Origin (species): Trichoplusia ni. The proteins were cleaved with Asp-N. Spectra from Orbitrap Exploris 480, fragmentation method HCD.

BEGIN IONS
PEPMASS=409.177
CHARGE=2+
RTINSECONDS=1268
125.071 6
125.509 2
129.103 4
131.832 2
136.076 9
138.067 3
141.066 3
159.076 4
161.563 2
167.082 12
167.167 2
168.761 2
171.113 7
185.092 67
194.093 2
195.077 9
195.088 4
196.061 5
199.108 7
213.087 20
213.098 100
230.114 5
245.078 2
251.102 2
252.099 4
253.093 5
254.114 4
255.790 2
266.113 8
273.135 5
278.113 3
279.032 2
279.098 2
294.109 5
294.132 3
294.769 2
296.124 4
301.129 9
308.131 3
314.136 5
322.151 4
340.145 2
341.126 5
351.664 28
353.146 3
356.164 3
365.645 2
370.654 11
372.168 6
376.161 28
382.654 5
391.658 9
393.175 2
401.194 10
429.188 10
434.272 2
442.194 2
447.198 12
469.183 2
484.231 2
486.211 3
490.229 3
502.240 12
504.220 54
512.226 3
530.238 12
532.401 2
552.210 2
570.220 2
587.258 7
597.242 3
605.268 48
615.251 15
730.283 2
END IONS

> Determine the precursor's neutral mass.
816.339 Da, where the mass equals 2 times (m/z − 1.00728).

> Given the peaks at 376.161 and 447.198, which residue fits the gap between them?
The residue matching the gap of 71.037 is alanine (A), residue mass 71.037.

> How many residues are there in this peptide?
It contains 8 residues.

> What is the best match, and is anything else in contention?
DPTGAYHG [near certain]

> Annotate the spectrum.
{"136.076": "Y immonium", "141.066": "int TG-H2O", "159.076": "int TG", "171.113": "int PT-CO", "185.092": "a2", "195.077": "b2-H2O", "195.088": "y2-H2O", "199.108": "int PT", "213.087": "b2", "213.098": "y2", "230.114": "int TGA", "273.135": "int YH-CO", "294.132": "y6-H2O^2", "296.124": "b3-H2O", "301.129": "int YH", "314.136": "b3", "351.664": "y7^2", "353.146": "b4-H2O", "372.168": "int AYH", "376.161": "y3", "393.175": "int TGAY", "429.188": "y4-H2O", "442.194": "b5", "447.198": "y4", "490.229": "int PTGAY", "504.220": "y5", "587.258": "y6-H2O"}

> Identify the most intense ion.
Ion: y2. m/z: 213.098. Corresponds to the last 2 residues (HG), charge 1+.